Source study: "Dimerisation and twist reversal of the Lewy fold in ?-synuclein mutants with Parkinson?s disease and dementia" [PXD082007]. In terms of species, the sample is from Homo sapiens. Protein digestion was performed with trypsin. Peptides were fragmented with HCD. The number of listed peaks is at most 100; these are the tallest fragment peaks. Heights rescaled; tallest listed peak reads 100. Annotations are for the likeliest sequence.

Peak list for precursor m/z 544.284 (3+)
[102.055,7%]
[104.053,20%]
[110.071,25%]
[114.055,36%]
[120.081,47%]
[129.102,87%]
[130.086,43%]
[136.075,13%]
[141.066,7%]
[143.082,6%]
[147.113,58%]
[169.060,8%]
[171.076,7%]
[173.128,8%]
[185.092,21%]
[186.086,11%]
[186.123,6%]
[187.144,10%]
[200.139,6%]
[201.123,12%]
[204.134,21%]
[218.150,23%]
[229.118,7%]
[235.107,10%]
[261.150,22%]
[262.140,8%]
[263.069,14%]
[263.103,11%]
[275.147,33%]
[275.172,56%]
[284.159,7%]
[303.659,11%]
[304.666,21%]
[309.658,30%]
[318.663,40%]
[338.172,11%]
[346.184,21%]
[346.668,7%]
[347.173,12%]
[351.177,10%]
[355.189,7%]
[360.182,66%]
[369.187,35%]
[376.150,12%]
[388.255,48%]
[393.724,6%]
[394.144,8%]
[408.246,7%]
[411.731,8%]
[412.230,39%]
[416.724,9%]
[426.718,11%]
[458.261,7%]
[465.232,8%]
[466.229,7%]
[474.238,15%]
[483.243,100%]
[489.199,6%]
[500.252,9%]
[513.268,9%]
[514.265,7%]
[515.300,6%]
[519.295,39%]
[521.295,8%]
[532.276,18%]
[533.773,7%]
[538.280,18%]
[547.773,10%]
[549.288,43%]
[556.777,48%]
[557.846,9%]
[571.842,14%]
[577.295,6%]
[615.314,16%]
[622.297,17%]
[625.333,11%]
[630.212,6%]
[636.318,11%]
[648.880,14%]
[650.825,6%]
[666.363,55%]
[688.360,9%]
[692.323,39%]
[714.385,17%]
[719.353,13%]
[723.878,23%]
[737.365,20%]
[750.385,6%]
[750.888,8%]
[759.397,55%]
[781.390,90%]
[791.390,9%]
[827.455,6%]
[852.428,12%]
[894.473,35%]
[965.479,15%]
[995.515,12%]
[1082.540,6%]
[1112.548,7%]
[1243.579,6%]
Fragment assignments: 147.113 -> y1 +K | 218.150 -> y2 +A | 275.172 -> y3 +G | 388.255 -> y4 +L | 519.295 -> y5 +M | 666.363 -> y6 +F | 781.390 -> y7 +D | 894.473 -> y8 +L | 995.515 -> y9 +T | 688.360 -> y12²⁺ +RHS | 723.878 -> y13²⁺ +A | 759.397 -> y14²⁺ +A | 114.055 -> b1 +(ac)-A | 185.092 -> b2 +A | 412.230 -> b4 +AR | 549.288 -> b5 +H | 275.147 -> b5²⁺ | 636.318 -> b6 +S | 318.663 -> b6²⁺ | 737.365 -> b7 +T | 369.187 -> b7²⁺ | 965.479 -> b9 +LD | 483.243 -> b9²⁺ | 1112.548 -> b10 +F | 556.777 -> b10²⁺ | 1243.579 -> b11 +M | 622.297 -> b11²⁺ | 129.102 -> y1-H2O | 130.086 -> y1-NH3 | 200.139 -> y2-H2O | 201.123 -> y2-NH3 | 750.385 -> y14-H2O²⁺ | 750.888 -> y14-NH3²⁺ | 309.658 -> b6-H2O²⁺ | 719.353 -> b7-H2O | 360.182 -> b7-H2O²⁺ | 416.724 -> b8-H2O²⁺ | 474.238 -> b9-H2O²⁺ | 547.773 -> b10-H2O²⁺ | 521.295 -> a5 | 538.280 -> parent-H2O³⁺ | 143.082 -> int AA | 229.118 -> int LD | 235.107 -> int DF-CO | 263.103 -> int DF | 394.144 -> int DFM | 104.053 -> immonium M | 110.071 -> immonium H | 120.081 -> immonium F
Sequences that fit:
1. (ac)-AAARHSTLDFMLGAK | 0.99
PTMs: acetylation on the N-terminus
Monoisotopic mass: 1629.8297 Da
Matched intensity: 73%
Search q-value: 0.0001
From protein: Spermine synthase (SMS, P52788)
Protein positions: 2-16
Species: Homo sapiens